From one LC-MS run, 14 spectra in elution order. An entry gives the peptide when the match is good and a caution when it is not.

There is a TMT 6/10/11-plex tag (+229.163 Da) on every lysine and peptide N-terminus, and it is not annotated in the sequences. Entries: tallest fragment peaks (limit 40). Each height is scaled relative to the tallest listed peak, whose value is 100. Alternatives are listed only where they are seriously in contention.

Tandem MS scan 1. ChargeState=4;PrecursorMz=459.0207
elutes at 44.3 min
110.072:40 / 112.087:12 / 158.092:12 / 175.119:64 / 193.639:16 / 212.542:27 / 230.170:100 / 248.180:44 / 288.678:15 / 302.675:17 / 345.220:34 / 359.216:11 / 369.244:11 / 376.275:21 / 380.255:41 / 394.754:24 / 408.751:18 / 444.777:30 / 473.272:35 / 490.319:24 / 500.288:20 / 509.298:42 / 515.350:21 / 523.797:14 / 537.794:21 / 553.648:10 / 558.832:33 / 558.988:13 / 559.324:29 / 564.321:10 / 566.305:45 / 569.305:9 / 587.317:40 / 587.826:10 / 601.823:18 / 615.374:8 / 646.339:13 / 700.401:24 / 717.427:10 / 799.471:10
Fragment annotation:
- y1, 175.119
- y5²⁺, 380.255
- y6²⁺, 444.777
- y7²⁺, 509.298
- y8²⁺, 558.832
- y9²⁺, 615.374
- b1²⁺, 193.639
- b3²⁺, 302.675
- b4, 717.427
- b4²⁺, 359.216
- b5²⁺, 408.751
- b6²⁺, 473.272
- b7²⁺, 537.794
- b8²⁺, 566.305
- b9²⁺, 601.823
- y1-NH3, 158.092
- y2-NH3, 515.350
- b2-NH3, 500.288
- b3-NH3, 587.317
- b4-NH3, 700.401
- b5-NH3, 799.471
- immonium R-NH3, 112.087
- whole tag, 230.170
Possible peptides: {"RMSLVEEGAVKR": "almost certain"}
Cleavages seen: 9 of 11

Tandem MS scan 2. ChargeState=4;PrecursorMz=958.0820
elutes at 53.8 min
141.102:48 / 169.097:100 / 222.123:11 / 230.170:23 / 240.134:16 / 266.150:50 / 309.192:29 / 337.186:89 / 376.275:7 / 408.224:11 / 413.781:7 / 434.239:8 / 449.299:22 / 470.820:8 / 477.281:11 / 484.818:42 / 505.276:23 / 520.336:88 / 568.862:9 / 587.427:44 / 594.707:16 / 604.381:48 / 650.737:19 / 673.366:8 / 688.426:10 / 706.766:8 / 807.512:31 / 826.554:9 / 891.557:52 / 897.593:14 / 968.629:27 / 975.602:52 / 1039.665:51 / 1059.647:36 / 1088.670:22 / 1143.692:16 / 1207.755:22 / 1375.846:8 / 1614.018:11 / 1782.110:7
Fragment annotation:
- y1, 376.275
- y5, 1088.670
- y8, 1614.018
- y8²⁺, 807.512
- y10, 1782.110
- y10²⁺, 891.557
- y10³⁺, 594.707
- y12²⁺, 975.602
- y12³⁺, 650.737
- y14²⁺, 1059.647
- y14³⁺, 706.766
- y16²⁺, 1143.692
- b1, 587.427
- b4, 826.554
- b4²⁺, 413.781
- b5, 897.593
- b5²⁺, 449.299
- b6, 968.629
- b6²⁺, 484.818
- b7, 1039.665
- b7²⁺, 520.336
- b8²⁺, 568.862
- b9, 1207.755
- b9²⁺, 604.381
- b11, 1375.846
- b11²⁺, 688.426
- int(PA-CO), 141.102
- int(PA), 169.097
- int(PAA), 240.134
- int(PAP), 266.150
- int(APAP), 337.186
- int(PAPAP), 434.239
- int(PAPAPA), 505.276
- whole tag, 230.170
Possible peptides: {"KPAAAAAPAPAPAPAPAPAPAPAKPKEEK": "almost certain"}
Cleavages seen: 15 of 28; Protein match: Myosin light chain 1/3, skeletal muscle isoform (MYL1, F7AX54); Position in protein: 9-37

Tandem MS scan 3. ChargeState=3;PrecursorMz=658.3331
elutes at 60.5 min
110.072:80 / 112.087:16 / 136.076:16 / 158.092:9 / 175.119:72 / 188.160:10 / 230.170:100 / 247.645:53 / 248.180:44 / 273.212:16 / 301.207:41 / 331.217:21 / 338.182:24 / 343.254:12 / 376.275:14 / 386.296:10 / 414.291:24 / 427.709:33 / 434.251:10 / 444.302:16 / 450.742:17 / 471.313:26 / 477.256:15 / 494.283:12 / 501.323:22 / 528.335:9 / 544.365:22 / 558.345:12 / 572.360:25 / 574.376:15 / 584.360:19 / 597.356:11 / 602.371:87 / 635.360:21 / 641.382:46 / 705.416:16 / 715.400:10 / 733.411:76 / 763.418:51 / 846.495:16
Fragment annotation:
- y1, 175.119
- y3, 494.283
- y3²⁺, 247.645
- y7²⁺, 427.709
- b1, 331.217
- b2, 444.302
- b3, 501.323
- b4, 602.371
- b5, 733.411
- b6, 846.495
- y1-NH3, 158.092
- y3-NH3, 477.256
- b4-H2O, 584.360
- b5-H2O, 715.400
- a4, 574.376
- a5, 705.416
- immonium R-NH3, 112.087
- immonium Y, 136.076
- whole tag, 230.170
Possible peptides: {"TLGTMIASDTSGDYRR": "almost certain"}
Cleavages seen: 9 of 15; Protein match: Annexin (ANXA7, A0A5F5PP70); Position in protein: 465-480

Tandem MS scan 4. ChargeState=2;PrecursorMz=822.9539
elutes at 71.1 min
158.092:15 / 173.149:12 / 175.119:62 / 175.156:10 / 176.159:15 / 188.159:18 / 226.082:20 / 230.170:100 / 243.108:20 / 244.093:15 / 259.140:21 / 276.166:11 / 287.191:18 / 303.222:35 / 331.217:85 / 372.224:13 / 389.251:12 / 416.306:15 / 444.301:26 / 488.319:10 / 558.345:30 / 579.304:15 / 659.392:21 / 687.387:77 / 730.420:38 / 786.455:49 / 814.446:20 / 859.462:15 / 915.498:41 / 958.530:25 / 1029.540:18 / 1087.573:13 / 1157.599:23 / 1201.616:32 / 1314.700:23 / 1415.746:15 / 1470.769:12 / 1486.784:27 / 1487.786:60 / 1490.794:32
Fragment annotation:
- y1, 175.119
- y2, 276.166
- y3, 389.251
- y4, 488.319
- y6, 730.420
- y7, 859.462
- y8, 958.530
- y9, 1087.573
- y10, 1201.616
- y11, 1314.700
- b1, 331.217
- b2, 444.301
- b3, 558.345
- b4, 687.387
- b5, 786.455
- b6, 915.498
- b7, 1029.540
- b8, 1157.599
- y1-NH3, 158.092
- y2-NH3, 259.140
- y3-NH3, 372.224
- a1, 303.222
- a2, 416.306
- a4, 659.392
- precursor-NH3²⁺, 814.446
- int(NE-H2O), 226.082
- int(NQ), 243.108
- int(NE), 244.093
- whole tag, 230.170
Possible peptides: {"TINEVENQVLTR": "almost certain"}
Cleavages seen: 11 of 11; Protein match: Actinin alpha 3 (ACTN3, E7D103); Position in protein: 742-753

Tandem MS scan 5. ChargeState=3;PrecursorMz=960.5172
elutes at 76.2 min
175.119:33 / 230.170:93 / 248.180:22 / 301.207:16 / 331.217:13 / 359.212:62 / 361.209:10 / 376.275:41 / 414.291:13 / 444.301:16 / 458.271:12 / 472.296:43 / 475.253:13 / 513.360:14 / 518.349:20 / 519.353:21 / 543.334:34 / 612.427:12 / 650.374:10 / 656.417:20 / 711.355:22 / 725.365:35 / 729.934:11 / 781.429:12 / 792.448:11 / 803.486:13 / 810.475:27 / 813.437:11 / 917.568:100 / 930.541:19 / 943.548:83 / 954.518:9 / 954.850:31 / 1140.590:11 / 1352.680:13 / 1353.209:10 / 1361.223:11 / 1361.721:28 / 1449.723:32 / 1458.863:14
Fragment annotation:
- y1, 175.119
- y4, 458.271
- y8, 930.541
- y11, 1458.863
- y11²⁺, 729.934
- b1, 361.209
- b2, 475.253
- b11²⁺, 711.355
- precursor-H2O³⁺, 954.518
- precursor-NH3³⁺, 954.850
- whole tag, 230.170
Possible peptides: {"MNLGVGAYRDDNGKPYVLPSVR": "highly likely"}
Cleavages seen: 6 of 21; Protein match: Aspartate aminotransferase, mitochondrial (GOT2, P08907); Position in protein: 31-52

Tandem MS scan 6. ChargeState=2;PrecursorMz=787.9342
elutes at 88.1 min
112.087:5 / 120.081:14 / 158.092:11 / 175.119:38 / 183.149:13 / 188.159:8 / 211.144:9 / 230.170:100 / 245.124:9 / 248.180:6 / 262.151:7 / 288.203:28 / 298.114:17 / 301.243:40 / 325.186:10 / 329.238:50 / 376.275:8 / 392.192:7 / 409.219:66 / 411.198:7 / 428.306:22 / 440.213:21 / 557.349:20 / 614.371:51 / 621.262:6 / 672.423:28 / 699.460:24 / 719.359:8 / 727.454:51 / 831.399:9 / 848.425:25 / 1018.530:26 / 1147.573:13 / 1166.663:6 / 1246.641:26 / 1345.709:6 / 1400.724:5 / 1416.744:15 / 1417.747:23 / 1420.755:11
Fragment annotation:
- y1, 175.119
- y2, 262.151
- y3, 409.219
- y7, 848.425
- y9, 1018.530
- y10, 1147.573
- y11, 1246.641
- b1, 329.238
- b2, 428.306
- b3, 557.349
- b4, 614.371
- b5, 727.454
- b9, 1166.663
- y1-NH3, 158.092
- y2-NH3, 245.124
- y3-NH3, 392.192
- y5-NH3, 621.262
- y7-NH3, 831.399
- a1, 301.243
- a5, 699.460
- int(LP-CO), 183.149
- int(LP), 211.144
- int(PIN), 325.186
- int(PIND), 440.213
- immonium R-NH3, 112.087
- immonium F, 120.081
- whole tag, 230.170
Possible peptides: {"VVEGLPINDFSR": "almost certain"}
Cleavages seen: 8 of 11

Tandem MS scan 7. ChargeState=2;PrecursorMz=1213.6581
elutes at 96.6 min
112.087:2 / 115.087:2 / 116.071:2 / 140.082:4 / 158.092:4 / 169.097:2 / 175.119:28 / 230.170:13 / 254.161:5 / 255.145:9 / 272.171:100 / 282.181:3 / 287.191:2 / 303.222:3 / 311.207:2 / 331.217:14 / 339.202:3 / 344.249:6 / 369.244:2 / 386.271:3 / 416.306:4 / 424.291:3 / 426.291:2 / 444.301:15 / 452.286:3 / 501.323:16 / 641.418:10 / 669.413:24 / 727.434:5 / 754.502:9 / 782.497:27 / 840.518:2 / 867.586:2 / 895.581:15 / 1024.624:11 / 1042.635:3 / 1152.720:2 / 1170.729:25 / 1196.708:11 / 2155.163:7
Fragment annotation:
- y1, 175.119
- y2, 272.171
- b1, 386.271
- b17, 2155.163
- y1-NH3, 158.092
- y2-H2O, 254.161
- y2-NH3, 255.145
- immonium R-NH3, 112.087
- whole tag, 230.170
Possible peptides: {"RPFTQNLGLEELGIELDPR": "about even"}

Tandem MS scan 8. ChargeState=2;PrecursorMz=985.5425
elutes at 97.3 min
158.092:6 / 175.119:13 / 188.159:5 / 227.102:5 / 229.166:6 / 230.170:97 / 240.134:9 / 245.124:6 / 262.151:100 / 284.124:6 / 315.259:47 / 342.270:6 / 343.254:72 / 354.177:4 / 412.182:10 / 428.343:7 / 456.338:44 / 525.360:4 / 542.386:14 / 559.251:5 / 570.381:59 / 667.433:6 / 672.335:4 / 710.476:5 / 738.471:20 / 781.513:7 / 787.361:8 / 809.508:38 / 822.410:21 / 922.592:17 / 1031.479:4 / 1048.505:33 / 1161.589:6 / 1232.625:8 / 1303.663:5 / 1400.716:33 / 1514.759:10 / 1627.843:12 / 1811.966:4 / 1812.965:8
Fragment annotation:
- y1, 175.119
- y2, 262.151
- y7, 822.410
- y9, 1048.505
- y10, 1161.589
- y11, 1232.625
- y12, 1303.663
- y13, 1400.716
- y14, 1514.759
- y15, 1627.843
- b1, 343.254
- b2, 456.338
- b3, 570.381
- b4, 667.433
- b5, 738.471
- b6, 809.508
- b7, 922.592
- y1-NH3, 158.092
- y2-NH3, 245.124
- y9-NH3, 1031.479
- a1, 315.259
- a2, 428.343
- a3, 542.386
- a5, 710.476
- a6, 781.513
- int(PE), 227.102
- int(PAA), 240.134
- int(PEG), 284.124
- int(NPAA), 354.177
- int(PEGQ), 412.182
- int(PEGQF), 559.251
- int(PEGQFI), 672.335
- whole tag, 230.170
Possible peptides: {"ILNPAAIPEGQFIDSR": "almost certain"}
Cleavages seen: 10 of 15

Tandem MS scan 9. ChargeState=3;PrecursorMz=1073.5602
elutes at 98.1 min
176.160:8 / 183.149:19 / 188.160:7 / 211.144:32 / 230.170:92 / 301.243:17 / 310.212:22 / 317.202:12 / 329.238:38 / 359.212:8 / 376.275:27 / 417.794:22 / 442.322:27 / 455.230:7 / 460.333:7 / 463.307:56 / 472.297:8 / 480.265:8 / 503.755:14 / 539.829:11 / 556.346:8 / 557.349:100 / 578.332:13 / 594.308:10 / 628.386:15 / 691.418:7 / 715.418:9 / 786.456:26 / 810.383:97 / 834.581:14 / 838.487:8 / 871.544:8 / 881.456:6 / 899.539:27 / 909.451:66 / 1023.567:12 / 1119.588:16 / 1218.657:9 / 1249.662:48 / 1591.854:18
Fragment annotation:
- y1, 376.275
- y3, 834.581
- y3²⁺, 417.794
- y5²⁺, 539.829
- b1, 317.202
- b2, 480.265
- b3, 594.308
- b5, 810.383
- b6, 909.451
- b8, 1119.588
- b9, 1218.657
- a6, 881.456
- int(VPL), 310.212
- whole tag, 230.170
Possible peptides: {"SYNTDVPLVLMNSFNTDEDTKK": "highly likely"}
Cleavages seen: 10 of 21; Protein match: UTP--glucose-1-phosphate uridylyltransferase (UGP2, A0A9L0SRU3); Position in protein: 176-197

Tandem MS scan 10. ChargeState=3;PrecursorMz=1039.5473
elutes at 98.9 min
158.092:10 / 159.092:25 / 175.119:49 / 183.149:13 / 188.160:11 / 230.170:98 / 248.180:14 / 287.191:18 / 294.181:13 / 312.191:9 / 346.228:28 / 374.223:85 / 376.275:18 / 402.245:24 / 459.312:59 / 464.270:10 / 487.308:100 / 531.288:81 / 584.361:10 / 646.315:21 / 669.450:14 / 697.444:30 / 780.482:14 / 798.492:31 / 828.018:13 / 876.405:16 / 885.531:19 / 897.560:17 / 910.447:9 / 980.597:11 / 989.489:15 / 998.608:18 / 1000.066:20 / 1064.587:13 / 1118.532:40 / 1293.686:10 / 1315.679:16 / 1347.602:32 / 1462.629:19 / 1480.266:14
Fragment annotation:
- y1, 175.119
- y3, 402.245
- y4, 531.288
- y5, 646.315
- y7, 876.405
- y8, 989.489
- y9, 1118.532
- y11, 1347.602
- y12, 1462.629
- y13²⁺, 910.447
- y20²⁺, 1315.679
- b1, 287.191
- b2, 374.223
- b3, 487.308
- b4, 584.361
- b5, 697.444
- b6, 798.492
- b7, 897.560
- b8, 998.608
- b11²⁺, 828.018
- b12²⁺, 885.531
- b14²⁺, 1000.066
- b15²⁺, 1064.587
- b19²⁺, 1293.686
- y1-NH3, 158.092
- b6-H2O, 780.482
- b8-H2O, 980.597
- a2, 346.228
- a3, 459.312
- a5, 669.450
- int(PIT-H2O), 294.181
- int(PIT), 312.191
- immonium W, 159.092
- whole tag, 230.170
Possible peptides: {"GSLPITVTWLKDNDEITEDENIR": "almost certain"}
Cleavages seen: 18 of 22; Protein match: Titin (TTN, A0A5F5PKC5); Position in protein: 4370-4392

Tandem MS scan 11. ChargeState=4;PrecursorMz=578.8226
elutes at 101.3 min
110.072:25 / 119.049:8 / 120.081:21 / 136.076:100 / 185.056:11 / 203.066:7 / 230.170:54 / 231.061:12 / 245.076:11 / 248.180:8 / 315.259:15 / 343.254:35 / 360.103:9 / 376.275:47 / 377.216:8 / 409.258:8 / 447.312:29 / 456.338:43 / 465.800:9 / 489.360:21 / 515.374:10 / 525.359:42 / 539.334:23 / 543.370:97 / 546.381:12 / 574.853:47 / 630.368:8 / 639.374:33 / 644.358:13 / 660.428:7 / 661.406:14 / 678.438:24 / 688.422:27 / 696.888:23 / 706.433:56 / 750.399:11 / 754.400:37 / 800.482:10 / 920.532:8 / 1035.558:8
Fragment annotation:
- y1, 376.275
- y2, 447.312
- y3, 546.381
- y4, 661.406
- y5²⁺, 409.258
- y6²⁺, 465.800
- y7²⁺, 539.334
- y8²⁺, 574.853
- y9²⁺, 639.374
- y10²⁺, 696.888
- y11²⁺, 754.400
- b1, 343.254
- b2, 456.338
- b3, 543.370
- b4, 706.433
- b6, 920.532
- b7, 1035.558
- y5-NH3, 800.482
- y9-H2O²⁺, 630.368
- b3-H2O, 525.359
- b4-H2O, 688.422
- a1, 315.259
- a3, 515.374
- a4, 678.438
- int(DD-CO), 203.066
- int(DD), 231.061
- int(DE), 245.076
- int(DDE), 360.103
- immonium F, 120.081
- immonium Y, 136.076
- whole tag, 230.170
Possible peptides: {"LLSYVDDEAFIRDVAK": "almost certain"}
Cleavages seen: 15 of 15

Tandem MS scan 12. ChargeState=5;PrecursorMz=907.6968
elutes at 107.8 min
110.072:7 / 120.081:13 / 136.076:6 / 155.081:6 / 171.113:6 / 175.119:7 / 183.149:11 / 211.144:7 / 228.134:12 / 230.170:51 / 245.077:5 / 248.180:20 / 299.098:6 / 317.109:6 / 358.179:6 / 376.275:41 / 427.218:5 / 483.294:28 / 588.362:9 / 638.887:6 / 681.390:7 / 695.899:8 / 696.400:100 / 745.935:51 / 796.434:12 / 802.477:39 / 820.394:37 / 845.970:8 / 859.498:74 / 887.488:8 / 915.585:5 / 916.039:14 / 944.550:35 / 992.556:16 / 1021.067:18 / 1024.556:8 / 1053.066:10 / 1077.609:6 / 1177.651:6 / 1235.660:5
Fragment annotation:
- y1, 175.119
- y8, 820.394
- y9, 1177.651
- y11²⁺, 681.390
- y13²⁺, 796.434
- y14²⁺, 845.970
- y17²⁺, 1024.556
- y18²⁺, 1053.066
- b5²⁺, 483.294
- b7²⁺, 588.362
- b8²⁺, 638.887
- b9²⁺, 696.400
- b10²⁺, 745.935
- b11²⁺, 802.477
- b12²⁺, 859.498
- b13²⁺, 916.039
- b14²⁺, 944.550
- y17-CH4SO²⁺, 992.556
- y18-CH4SO²⁺, 1021.067
- int(GP), 155.081
- int(IG), 171.113
- int(PI-CO), 183.149
- int(PI), 211.144
- int(IN), 228.134
- int(GGSD), 317.109
- int(PLM(+15.99)), 358.179
- int(PITD), 427.218
- immonium Y, 136.076
- whole tag, 230.170
Possible peptides: {"GYTGKPITDVINIGIGGSDLGPLM(+15.99)VTEALKPYSSGGPR": "highly likely"}
Cleavages seen: 17 of 37; Protein match: Glucose-6-phosphate isomerase (GPI, A0A9L0SXU9); Position in protein: 231-268

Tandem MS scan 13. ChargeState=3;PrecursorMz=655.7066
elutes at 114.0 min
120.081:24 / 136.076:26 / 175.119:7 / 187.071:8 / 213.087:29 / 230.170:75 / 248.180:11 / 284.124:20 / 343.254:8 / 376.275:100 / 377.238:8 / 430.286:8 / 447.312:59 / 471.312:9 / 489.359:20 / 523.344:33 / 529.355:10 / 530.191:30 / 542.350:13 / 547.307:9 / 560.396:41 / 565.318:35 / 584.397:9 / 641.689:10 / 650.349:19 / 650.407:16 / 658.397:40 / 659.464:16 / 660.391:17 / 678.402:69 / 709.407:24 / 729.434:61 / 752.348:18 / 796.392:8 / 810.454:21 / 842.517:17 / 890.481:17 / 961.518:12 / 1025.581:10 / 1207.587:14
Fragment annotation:
- y1, 376.275
- y2, 447.312
- y3, 560.396
- y4, 659.464
- b1, 377.238
- b3, 565.318
- b4, 678.402
- b6, 890.481
- b7, 961.518
- b9, 1207.587
- y2-NH3, 430.286
- b3-H2O, 547.307
- b4-H2O, 660.391
- a4, 650.407
- int(DA), 187.071
- int(PD), 213.087
- int(PDA), 284.124
- int(PDAMD), 530.191
- immonium F, 120.081
- whole tag, 230.170
Possible peptides: {"FTSIPDAMDVVLAK": "almost certain"}
Cleavages seen: 10 of 13; Protein match: Nebulin (NEB, F6U1P4); Position in protein: 2452-2465

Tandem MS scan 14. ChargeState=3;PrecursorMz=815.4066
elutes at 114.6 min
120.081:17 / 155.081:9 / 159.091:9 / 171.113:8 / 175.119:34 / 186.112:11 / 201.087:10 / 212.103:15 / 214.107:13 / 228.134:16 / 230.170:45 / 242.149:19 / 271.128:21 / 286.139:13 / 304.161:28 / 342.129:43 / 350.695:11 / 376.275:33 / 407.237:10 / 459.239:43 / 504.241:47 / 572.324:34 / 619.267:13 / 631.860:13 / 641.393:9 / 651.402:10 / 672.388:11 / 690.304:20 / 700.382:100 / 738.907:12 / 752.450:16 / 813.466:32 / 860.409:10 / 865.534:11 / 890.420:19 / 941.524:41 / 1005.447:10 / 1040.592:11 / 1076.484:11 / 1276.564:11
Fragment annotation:
- y1, 175.119
- y2, 304.161
- y4, 504.241
- y5, 619.267
- y6, 690.304
- y8, 890.420
- y9, 1005.447
- y10, 1076.484
- y12, 1276.564
- b2, 459.239
- b3, 572.324
- b4, 700.382
- b5, 813.466
- b6, 941.524
- b7, 1040.592
- a4, 672.388
- int(AE), 201.087
- int(QV), 228.134
- int(LQ), 242.149
- whole tag, 230.170
Possible peptides: {"NDLQLQVQAEADSLADAEER": "almost certain"}
Cleavages seen: 15 of 19; Protein match: Myosin-1 (MYH1, Q8MJV0); Position in protein: 888-907

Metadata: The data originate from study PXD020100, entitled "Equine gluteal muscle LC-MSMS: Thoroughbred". This one is from Equus caballus. Recorded for this sample: strain: Thoroughbred; material: gluteus medius muscle; mixed groups: 5 RER-susceptible and 5 control horses in one TMT11 multiplex. Protease for the digest: trypsin. Note that the instrument was Q Exactive HF.